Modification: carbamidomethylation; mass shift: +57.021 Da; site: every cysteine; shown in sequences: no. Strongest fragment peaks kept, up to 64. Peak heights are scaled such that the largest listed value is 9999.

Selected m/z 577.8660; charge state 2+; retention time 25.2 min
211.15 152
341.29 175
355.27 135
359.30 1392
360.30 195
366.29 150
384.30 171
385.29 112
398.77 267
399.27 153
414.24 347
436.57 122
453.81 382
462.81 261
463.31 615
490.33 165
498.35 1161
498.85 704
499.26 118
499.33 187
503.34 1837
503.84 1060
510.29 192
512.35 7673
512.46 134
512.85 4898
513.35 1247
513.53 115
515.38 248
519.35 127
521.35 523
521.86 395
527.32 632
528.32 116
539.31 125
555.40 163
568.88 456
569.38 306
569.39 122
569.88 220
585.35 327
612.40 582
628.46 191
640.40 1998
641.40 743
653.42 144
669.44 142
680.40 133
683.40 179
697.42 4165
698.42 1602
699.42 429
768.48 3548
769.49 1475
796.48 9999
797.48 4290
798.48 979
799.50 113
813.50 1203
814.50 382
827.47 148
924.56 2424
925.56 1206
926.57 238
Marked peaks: 359.30 = y3, 360.30 = y3 iso1, 398.77 = b8^2, 414.24 = b4, 462.81 = b9^2, 498.35 = y5-NH3, 503.34 = b10-H2O^2, 512.35 = b10^2, 515.38 = y5, 527.32 = b5, 528.32 = b5 iso1, 568.88 = precursor-H2O^2, 612.40 = a6, 640.40 = b6, 641.40 = b6 iso1, 697.42 = b7, 698.42 = b7 iso1, 768.48 = a8, 796.48 = b8, 797.48 = b8 iso1, 924.56 = b9, 925.56 = b9 iso1
Best match: ARGEIIGVKVL
Conf.: confident
PTMs: none | Monoisotopic mass: 1153.7183 Da | Mass error: -0.7 ppm | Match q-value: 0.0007 | Protein match: Inorganic pyrophosphatase (PPA1, Q15181) | Protein positions: 131-141 | Neutral mass: 1153.717 Da | Termini: one end was not made by the enzyme

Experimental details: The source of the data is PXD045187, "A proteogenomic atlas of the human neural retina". Species: Homo sapiens. Retina homogenised, reduced/alkylated, in-solution digestion with trypsin, chymotrypsin or LysC+AspN; Evosep One C18 (30 samples/day), timsTOF Pro 2, positive mode dda-PASEF. Recorded for this sample: material: neural retina; clinical group: healthy (no visual impairment). Proteins were digested with chymotrypsin. Spectrometer: timsTOF Pro 2. Fragment m/z values are accurate only to about 0.5.